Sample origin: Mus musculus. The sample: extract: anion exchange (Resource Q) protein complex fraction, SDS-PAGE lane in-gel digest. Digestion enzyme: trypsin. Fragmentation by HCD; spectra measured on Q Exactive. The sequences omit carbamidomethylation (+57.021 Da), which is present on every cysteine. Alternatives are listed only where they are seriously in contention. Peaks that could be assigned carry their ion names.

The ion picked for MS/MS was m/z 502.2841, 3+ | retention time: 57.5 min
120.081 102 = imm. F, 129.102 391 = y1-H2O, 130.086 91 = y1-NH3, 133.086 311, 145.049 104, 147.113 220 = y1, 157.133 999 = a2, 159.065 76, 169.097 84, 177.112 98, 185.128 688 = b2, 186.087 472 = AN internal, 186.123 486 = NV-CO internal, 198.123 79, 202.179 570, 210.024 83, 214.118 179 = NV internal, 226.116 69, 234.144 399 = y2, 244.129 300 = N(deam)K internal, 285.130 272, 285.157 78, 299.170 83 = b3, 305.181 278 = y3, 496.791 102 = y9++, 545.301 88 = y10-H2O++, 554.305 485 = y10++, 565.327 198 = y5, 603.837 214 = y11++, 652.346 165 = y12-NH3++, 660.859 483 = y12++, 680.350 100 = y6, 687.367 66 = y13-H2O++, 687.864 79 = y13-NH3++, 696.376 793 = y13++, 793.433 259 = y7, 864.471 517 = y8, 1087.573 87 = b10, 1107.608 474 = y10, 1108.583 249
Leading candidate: IANVN(deam)KALDFIASK, 0.99
Precursor mass error: +0.5 ppm | Matched intensity: 81% | Bond coverage: 13 of 13 | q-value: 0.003 | Protein: Alpha-actinin-3 (Actn3, O88990)